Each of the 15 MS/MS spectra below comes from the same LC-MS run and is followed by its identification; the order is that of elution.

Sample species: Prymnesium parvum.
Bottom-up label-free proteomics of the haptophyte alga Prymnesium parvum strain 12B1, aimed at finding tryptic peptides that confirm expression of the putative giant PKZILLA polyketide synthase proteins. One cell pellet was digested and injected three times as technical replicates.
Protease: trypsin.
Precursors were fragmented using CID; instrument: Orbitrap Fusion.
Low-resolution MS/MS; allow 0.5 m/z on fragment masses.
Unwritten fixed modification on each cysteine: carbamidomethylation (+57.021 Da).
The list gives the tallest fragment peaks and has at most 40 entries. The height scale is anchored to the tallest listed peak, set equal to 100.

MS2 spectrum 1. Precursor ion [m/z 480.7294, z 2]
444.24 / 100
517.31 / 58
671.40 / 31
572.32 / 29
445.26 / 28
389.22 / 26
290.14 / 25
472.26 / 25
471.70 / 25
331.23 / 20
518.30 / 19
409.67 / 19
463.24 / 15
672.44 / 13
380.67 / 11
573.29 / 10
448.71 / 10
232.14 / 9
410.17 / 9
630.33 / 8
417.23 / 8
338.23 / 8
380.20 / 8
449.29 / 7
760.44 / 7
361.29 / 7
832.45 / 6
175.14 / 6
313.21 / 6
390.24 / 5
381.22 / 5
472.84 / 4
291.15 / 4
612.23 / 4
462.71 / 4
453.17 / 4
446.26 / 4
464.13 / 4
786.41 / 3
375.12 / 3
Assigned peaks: [(175.14, "y1 +R"), (232.14, "y2 +G"), (444.24, "y4 +PD"), (572.32, "y5 +Q"), (671.40, "y6 +V"), (409.67, "y7^2+ +M(+15.99)"), (290.14, "b3 +AAM(+15.99)"), (389.22, "b4 +V"), (517.31, "b5 +Q"), (786.41, "b8 +PDG"), (361.29, "a4"), (471.70, "precursor-H2O^2+"), (390.24, "b4 M+1"), (518.30, "b5 M+1"), (573.29, "y5 M+1"), (672.44, "y6 M+1")]
Assignment: AAM(+15.99)VQPDGR
Confidence: 0.99
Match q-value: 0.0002
Source protein: Glutathione transferase (AB1Y20_017366, A0AB34JK07)
Observed mass: 959.444 Da
Residues the ladder does not order: P6-D7

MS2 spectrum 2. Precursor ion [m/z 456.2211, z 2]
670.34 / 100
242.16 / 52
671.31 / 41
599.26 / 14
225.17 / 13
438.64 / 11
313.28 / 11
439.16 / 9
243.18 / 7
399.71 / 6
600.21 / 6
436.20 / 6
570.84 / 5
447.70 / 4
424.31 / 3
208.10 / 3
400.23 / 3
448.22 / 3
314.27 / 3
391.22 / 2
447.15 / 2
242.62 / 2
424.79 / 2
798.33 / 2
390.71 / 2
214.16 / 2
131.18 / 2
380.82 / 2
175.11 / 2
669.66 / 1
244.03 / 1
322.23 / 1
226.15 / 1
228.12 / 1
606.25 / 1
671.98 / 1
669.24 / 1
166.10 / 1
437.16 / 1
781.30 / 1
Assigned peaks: [(175.11, "y1 +R"), (436.20, "y3 +NM(+15.99)"), (599.26, "y4 +Y"), (670.34, "y5 +A"), (798.33, "y6 +Q"), (399.71, "y6^2+"), (242.16, "b2 +IQ"), (313.28, "b3 +A"), (225.17, "b2-NH3"), (447.15, "precursor-H2O^2+"), (437.16, "y3 M+1"), (600.21, "y4 M+1"), (671.31, "y5 M+1")]
Assignment: IQAYNM(+15.99)R
Confidence: 0.99
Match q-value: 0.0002
Source protein: Uncharacterized protein (AB1Y20_013387, A0AB34IGJ4)
Observed mass: 910.428 Da
Residues the ladder does not order: N5-M6

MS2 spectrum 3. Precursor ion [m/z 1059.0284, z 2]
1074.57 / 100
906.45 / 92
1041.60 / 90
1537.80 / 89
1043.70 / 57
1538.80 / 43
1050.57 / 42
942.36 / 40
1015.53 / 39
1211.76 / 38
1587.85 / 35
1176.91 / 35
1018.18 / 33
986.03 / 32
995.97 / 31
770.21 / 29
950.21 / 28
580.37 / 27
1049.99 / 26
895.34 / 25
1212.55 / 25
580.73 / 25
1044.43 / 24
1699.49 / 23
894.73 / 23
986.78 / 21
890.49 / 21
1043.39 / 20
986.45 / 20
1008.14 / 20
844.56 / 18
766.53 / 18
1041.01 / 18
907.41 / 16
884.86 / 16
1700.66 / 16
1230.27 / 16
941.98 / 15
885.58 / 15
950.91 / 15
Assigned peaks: [(1074.57, "y10"), (1211.76, "y11 +H"), (1537.80, "y14 +PTQ"), (895.34, "y16^2+ +HN"), (580.37, "b5"), (906.45, "b8 +PTQ"), (1043.70, "b9 +H"), (986.03, "b18^2+"), (1049.99, "precursor-H2O^2+"), (907.41, "b8 M+1"), (1538.80, "y14 M+1")]
Assignment: LSQHNPTQHPTSEELSIAK
Confidence: 0.90
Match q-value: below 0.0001
Source protein: Small COPII coat GTPase SAR1 (AB1Y20_008458, A0AB34IT72)
Observed mass: 2116.042 Da
Residues the ladder does not order: L1-Q3, H4-N5, P6-Q8, P10-A18

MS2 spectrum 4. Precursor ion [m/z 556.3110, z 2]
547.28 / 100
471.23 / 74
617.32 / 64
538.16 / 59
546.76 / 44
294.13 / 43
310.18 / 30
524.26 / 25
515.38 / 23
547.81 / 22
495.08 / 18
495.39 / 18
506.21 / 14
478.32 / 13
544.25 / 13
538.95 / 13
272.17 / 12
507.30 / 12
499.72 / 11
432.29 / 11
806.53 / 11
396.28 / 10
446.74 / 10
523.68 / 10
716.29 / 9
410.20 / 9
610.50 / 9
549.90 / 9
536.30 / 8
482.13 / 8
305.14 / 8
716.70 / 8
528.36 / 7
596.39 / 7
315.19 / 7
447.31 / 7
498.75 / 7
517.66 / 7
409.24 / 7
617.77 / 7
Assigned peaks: [(432.29, "y4"), (617.32, "y6 +GQ"), (716.29, "y7 +V"), (471.23, "y9^2+ +PQ"), (499.72, "y10^2+ +G"), (396.28, "b4"), (495.39, "b5 +V"), (478.32, "b5-NH3"), (547.28, "precursor-H2O^2+")]
Assignment: LGPQVGQGTVR
Confidence: 0.98
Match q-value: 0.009
Source protein: RRM domain-containing protein (AB1Y20_020803, A0AB34JYN6)
Observed mass: 1110.607 Da
Residues the ladder does not order: P3-Q4, G6-Q7, G8-R11

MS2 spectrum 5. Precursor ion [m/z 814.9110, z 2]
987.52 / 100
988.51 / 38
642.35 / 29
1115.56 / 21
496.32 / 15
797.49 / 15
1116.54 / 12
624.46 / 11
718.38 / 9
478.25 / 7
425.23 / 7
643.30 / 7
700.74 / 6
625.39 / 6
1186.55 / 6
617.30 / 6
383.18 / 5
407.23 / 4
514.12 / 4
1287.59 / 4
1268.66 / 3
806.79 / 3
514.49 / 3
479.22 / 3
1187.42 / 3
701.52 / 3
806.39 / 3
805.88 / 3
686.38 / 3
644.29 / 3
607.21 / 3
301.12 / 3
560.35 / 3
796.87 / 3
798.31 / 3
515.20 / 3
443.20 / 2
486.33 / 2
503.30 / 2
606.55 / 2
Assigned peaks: [(503.30, "y5"), (560.35, "y6 +G"), (617.30, "y7 +G"), (718.38, "y8 +T"), (987.52, "y11 +PAT"), (1115.56, "y12 +Q"), (1186.55, "y13 +A"), (1287.59, "y14 +T"), (443.20, "b4"), (642.35, "b6 +AQ"), (1268.66, "b14"), (425.23, "b4-H2O"), (496.32, "b5-H2O"), (624.46, "b6-H2O"), (805.88, "precursor-H2O^2+"), (643.30, "b6 M+1"), (988.51, "y11 M+1"), (1116.54, "y12 M+1"), (1187.42, "y13 M+1")]
Assignment: EVLTAQPATTGGAADAR
Confidence: 0.99
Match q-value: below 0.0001
Source protein: UbiA prenyltransferase domain-containing protein 1 (AB1Y20_002382, A0AB34JAR3)
Observed mass: 1627.807 Da
Residues the ladder does not order: E1-L3, P7-T9, D15-R17

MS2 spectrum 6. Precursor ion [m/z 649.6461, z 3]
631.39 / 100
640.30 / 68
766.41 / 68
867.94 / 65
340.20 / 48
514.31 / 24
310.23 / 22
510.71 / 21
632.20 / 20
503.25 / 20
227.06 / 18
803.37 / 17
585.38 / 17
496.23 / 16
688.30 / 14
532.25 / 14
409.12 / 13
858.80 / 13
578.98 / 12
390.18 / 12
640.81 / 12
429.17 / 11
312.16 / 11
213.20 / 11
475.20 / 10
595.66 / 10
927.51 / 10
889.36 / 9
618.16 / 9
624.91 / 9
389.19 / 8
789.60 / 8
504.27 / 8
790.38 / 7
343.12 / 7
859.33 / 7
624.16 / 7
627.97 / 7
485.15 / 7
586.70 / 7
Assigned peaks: [(312.16, "y5^2+"), (510.71, "y8^2+ +YPH"), (595.66, "y10^2+ +VA"), (624.16, "y11^2+ +G"), (688.30, "y12^2+ +Q"), (803.37, "y14^2+ +TE"), (867.94, "y15^2+ +E"), (213.20, "b2 +IV"), (927.51, "b9"), (586.70, "y10-H2O^2+"), (585.38, "b11-H2O^2+"), (429.17, "y7^2+ or b8^2+")]
Assignment: IVETEQGVAYPHNGNYR
Confidence: 0.99
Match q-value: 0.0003
Source protein: ABC transporter domain-containing protein (AB1Y20_022863, A0AB34JEY9)
Observed mass: 1945.916 Da
Residues the ladder does not order: I1-V2, T4-E5, V8-A9, Y10-H12, N13-R17

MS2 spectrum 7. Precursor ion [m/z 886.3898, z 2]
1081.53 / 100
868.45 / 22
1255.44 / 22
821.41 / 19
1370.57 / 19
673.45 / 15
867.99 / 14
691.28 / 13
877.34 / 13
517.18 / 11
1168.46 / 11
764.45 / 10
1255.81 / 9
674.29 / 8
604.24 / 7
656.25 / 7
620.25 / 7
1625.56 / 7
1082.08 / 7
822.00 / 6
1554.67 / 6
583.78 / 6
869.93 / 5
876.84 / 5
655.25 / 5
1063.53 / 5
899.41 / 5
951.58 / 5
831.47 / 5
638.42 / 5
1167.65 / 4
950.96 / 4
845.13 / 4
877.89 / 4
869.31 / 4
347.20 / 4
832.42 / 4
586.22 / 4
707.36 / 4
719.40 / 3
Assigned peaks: [(347.20, "y3 +EAK"), (620.25, "y5 +CL"), (707.36, "y6 +S"), (764.45, "y7 +G"), (821.41, "y8 +G"), (1081.53, "y10 +PY"), (1168.46, "y11 +S"), (1255.44, "y12 +S"), (1370.57, "y13 +D"), (517.18, "b5"), (604.24, "b6 +S"), (691.28, "b7 +S"), (951.58, "b9 +PY"), (1554.67, "b15"), (1625.56, "b16 +A"), (1063.53, "y10-H2O"), (586.22, "b6-H2O"), (673.45, "b7-H2O"), (877.34, "precursor-H2O^2+")]
Assignment: SSNIDSSPYGGSCLEAK
Confidence: 0.99
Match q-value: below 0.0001
Source protein: Polycystin cation channel PKD1/PKD2 domain-containing protein (AB1Y20_014148, A0AB34IFE0)
Observed mass: 1770.765 Da
Residues the ladder does not order: S1-I4, P8-Y9, C13-L14

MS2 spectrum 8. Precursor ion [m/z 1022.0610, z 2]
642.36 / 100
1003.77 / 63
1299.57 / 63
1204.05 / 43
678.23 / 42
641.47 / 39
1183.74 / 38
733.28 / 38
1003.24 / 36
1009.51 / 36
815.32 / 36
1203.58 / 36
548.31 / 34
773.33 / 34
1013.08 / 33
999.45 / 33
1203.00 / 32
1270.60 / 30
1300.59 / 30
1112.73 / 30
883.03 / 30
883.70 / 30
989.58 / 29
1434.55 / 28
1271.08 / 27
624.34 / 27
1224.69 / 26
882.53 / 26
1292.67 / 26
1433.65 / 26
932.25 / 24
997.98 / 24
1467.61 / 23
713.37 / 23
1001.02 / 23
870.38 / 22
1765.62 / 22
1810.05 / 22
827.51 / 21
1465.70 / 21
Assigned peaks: [(548.31, "y6"), (773.33, "y8 +PQ"), (1292.67, "y13"), (999.45, "b9"), (1112.73, "b10 +L"), (1183.74, "b11 +A"), (1270.60, "b12 +S"), (1810.05, "b18"), (1013.08, "precursor-H2O^2+")]
Assignment: RPLVVADTFLASPQSGAVSK
Confidence: 0.90
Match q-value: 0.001
Source protein: Alcohol dehydrogenase 4 (AB1Y20_022917, A0AB34JDT8)
Observed mass: 2042.107 Da
Residues the ladder does not order: R1-D7, T8-F9, P13-Q14, S15-V18, S19-K20

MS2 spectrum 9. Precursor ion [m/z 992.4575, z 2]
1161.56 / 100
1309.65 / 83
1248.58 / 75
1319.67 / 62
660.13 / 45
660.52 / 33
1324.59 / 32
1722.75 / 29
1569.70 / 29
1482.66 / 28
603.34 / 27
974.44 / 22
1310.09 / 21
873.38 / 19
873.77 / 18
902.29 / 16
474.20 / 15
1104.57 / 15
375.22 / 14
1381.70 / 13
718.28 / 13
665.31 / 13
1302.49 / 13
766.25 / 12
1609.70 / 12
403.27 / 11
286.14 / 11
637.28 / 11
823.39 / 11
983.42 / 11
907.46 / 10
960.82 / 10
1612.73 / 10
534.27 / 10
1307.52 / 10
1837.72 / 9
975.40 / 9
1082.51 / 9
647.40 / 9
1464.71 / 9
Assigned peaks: [(375.22, "y3 +IDK"), (603.34, "y5 +PM"), (902.29, "y8 +NQG"), (1104.57, "y10 +DS"), (1161.56, "y11 +G"), (1248.58, "y12 +S"), (1319.67, "y13 +A"), (1482.66, "y14 +Y"), (1569.70, "y15 +S"), (907.46, "y17^2+ +ML"), (665.31, "b6"), (823.39, "b8 +AS"), (1082.51, "b11 +GDS"), (1324.59, "b13 +NQ"), (1381.70, "b14 +G"), (1609.70, "b16 +PM"), (1722.75, "b17 +I"), (1837.72, "b18 +D"), (1302.49, "y13-NH3"), (1464.71, "y14-H2O"), (647.40, "b6-H2O"), (718.28, "b7-H2O"), (1307.52, "b13-NH3"), (474.20, "a5"), (637.28, "a6"), (660.13, "y13^2+ or y6"), (983.42, "precursor-H2O^2+")]
Assignment: VAMLSYASGDSNQGPMIDK
Confidence: 0.99
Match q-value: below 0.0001
Observed mass: 1982.900 Da
Residues the ladder does not order: V1-A2, M3-L4, D10-S11, N12-Q13, P15-M16

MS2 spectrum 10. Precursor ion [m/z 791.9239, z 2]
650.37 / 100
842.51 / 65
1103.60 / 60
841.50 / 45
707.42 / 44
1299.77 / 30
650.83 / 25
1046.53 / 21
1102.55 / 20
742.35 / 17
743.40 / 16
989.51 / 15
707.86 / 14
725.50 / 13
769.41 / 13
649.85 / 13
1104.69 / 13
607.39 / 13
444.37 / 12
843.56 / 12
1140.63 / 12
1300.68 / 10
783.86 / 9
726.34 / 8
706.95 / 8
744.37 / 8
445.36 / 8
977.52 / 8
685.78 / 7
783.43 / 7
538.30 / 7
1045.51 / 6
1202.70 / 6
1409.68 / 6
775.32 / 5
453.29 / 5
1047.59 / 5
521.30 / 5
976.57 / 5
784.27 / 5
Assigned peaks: [(444.37, "y4"), (607.39, "y5 +Y"), (841.50, "y7 +PH"), (1045.51, "y9 +GF"), (1102.55, "y10 +G"), (649.85, "y12^2+ +PV"), (706.95, "y13^2+ +N"), (538.30, "b6"), (742.35, "b8 +GF"), (976.57, "b10 +PH"), (521.30, "b6-NH3"), (725.50, "b8-NH3"), (453.29, "a5")]
Assignment: GINPVGGFPHYGLVR
Confidence: 0.99
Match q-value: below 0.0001
Source protein: 60S ribosomal protein L3 (AB1Y20_021174, A0AB34JLI9)
Observed mass: 1581.833 Da
Residues the ladder does not order: G1-I2, P4-V5, G7-F8, P9-H10, G12-R15

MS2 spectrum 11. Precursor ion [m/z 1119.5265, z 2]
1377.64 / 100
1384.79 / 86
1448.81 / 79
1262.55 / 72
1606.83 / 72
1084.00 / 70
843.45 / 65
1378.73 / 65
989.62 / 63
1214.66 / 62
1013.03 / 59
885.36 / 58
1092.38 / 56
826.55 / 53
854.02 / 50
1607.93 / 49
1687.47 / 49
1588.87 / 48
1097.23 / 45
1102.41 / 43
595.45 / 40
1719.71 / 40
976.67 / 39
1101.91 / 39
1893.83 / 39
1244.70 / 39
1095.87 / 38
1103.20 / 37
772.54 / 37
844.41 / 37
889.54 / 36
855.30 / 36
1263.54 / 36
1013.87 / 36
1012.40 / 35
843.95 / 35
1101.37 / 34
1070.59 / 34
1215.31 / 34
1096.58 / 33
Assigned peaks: [(989.62, "y9"), (1262.55, "y12 +GSE"), (1377.64, "y13 +D"), (1448.81, "y14 +A"), (1606.83, "y16 +SA"), (1719.71, "y17 +L"), (1084.00, "y21^2+"), (976.67, "b10"), (843.45, "b9-H2O"), (1263.54, "y12 M+1"), (1378.73, "y13 M+1"), (1607.93, "y16 M+1")]
Assignment: ASSCILSAADGSELNATQLDSK
Confidence: 0.90
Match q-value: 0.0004
Source protein: C2 domain-containing protein (AB1Y20_021316, A0AB34JJC5)
Observed mass: 2237.038 Da
Residues the ladder does not order: S2-I5, S7-A8, G11-E13, L14-K22

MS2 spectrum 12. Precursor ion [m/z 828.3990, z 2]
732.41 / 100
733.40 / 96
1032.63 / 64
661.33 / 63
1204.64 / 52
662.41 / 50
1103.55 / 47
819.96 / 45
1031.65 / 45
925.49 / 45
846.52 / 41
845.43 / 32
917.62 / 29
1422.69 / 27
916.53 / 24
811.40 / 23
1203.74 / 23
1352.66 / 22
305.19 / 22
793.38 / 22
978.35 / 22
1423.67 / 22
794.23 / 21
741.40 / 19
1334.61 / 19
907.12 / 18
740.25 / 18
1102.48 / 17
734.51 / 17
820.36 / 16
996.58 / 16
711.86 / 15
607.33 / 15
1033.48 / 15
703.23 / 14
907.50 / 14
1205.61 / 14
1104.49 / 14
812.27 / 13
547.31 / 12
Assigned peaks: [(305.19, "y3 +ASK"), (547.31, "y5 +EL"), (661.33, "y6 +N"), (732.41, "y7 +A"), (845.43, "y8 +I"), (916.53, "y9 +A"), (1031.65, "y10 +D"), (1102.48, "y11 +A"), (1203.74, "y12 +T"), (740.25, "b7"), (811.40, "b8 +A"), (1422.69, "b14"), (607.33, "b6-H2O"), (793.38, "b8-H2O"), (1334.61, "y13 or b13-NH3"), (820.36, "precursor-NH3^2+"), (812.27, "b8 M+1"), (1423.67, "b14 M+1")]
Assignment: YASMTADAIANELASK
Confidence: 0.99
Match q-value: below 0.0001
Source protein: methionine adenosyltransferase (AB1Y20_005107, A0AB34J5M7)
Observed mass: 1654.783 Da
Residues the ladder does not order: Y1-M4, E12-L13, S15-K16

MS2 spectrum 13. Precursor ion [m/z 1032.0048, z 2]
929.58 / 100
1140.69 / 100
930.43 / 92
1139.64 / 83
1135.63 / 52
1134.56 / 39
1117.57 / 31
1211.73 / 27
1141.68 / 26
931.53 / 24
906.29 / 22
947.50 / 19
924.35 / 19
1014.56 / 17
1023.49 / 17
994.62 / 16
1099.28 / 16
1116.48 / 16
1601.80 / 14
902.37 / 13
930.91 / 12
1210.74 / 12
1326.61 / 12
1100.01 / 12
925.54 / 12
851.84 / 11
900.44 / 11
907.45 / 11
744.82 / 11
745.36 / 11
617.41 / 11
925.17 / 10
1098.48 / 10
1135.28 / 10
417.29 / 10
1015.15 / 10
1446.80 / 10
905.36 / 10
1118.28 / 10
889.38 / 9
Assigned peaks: [(417.29, "y3 +LER"), (617.41, "y5 +SL"), (745.36, "y7 +GA"), (929.58, "y9 +PS"), (1139.64, "y11 +PL"), (1210.74, "y12 +A"), (924.35, "b8"), (1134.56, "b10 +PL"), (1446.80, "b14"), (906.29, "b8-H2O"), (1116.48, "b10-H2O"), (907.45, "b8-H2O M+1"), (925.17, "b8 M+1")]
Assignment: LFTTDCDAPLPSGASLLER
Confidence: 0.90
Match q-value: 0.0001
Source protein: Uncharacterized protein (AB1Y20_006253, A0AB34J4P2)
Observed mass: 2061.995 Da
Residues the ladder does not order: L1-D7, P9-L10, P11-S12, G13-A14, S15-L16, L17-R19

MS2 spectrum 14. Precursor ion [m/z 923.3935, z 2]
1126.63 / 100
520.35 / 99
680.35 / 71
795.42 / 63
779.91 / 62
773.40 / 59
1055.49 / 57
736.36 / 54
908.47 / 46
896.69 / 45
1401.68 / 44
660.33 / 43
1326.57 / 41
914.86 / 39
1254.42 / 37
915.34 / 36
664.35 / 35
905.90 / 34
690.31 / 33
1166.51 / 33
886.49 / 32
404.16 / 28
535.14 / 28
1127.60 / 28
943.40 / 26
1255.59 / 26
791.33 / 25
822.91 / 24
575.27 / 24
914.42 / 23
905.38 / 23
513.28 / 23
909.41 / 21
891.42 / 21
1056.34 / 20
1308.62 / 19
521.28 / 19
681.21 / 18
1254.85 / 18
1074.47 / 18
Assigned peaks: [(520.35, "y4"), (680.35, "y5 +C"), (795.42, "y6 +D"), (908.47, "y7 +L"), (1055.49, "y8 +M(+15.99)"), (1126.63, "y9 +A"), (1254.42, "y10 +Q"), (1401.68, "y11 +F"), (822.91, "y14^2+ +GDA"), (791.33, "b8"), (1166.51, "b11 +M(+15.99)LD"), (1326.57, "b12 +C"), (891.42, "y7-NH3"), (575.27, "b6-NH3"), (773.40, "b8-H2O"), (1308.62, "b12-H2O"), (914.42, "precursor-H2O^2+"), (521.28, "y4 M+1"), (681.21, "y5 M+1"), (909.41, "y7 M+1"), (1056.34, "y8 M+1"), (1127.60, "y9 M+1")]
Assignment: SNGDAFQAM(+15.99)LDCPTFR
Confidence: 0.99
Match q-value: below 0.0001
Source protein: Glycerol-3-phosphate dehydrogenase [NAD(+)] (AB1Y20_003030, A0AB34J9N5)
Observed mass: 1844.772 Da
Residues the ladder does not order: S1-N2, G3-A5, P13-R16

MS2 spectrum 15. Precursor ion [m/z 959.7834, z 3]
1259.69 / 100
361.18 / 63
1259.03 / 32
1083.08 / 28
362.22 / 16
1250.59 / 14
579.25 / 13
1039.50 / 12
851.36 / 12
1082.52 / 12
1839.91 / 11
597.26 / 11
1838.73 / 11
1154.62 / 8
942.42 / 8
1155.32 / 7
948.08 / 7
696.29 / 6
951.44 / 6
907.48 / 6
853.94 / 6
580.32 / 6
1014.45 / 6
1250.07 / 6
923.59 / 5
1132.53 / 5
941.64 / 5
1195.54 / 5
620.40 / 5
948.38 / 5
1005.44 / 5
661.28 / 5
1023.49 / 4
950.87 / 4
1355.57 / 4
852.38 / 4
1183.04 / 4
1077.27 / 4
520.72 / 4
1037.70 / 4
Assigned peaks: [(361.18, "y2 +WR"), (620.40, "y5 +GSD"), (1039.50, "y9"), (1154.62, "y10 +D"), (1014.45, "y19^2+"), (1082.52, "y20^2+ +H"), (1132.53, "y21^2+ +V"), (1183.04, "y22^2+ +T"), (1355.57, "y25^2+ +LMT"), (851.36, "b8"), (1023.49, "b10 +AT"), (1195.54, "b12 +TA"), (1838.73, "b18"), (948.38, "b19^2+ +G"), (1259.03, "b25^2+"), (579.25, "y16-H2O^3+"), (597.26, "b6-H2O"), (696.29, "b7-H2O"), (1250.07, "b25-H2O^2+"), (362.22, "y2 M+1"), (852.38, "b8 M+1"), (1839.91, "b18 M+1")]
Assignment: (-17.03)-QGLMTTVHATTASQLTVDGSM(+15.99)KGSDWR
Confidence: 0.90
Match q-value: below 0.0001
Observed mass: 2876.328 Da
Residues the ladder does not order: Q1-G2, L3-T5, A9-T10, T11-A12, S13-V17, S20-K22, G23-D25, W26-R27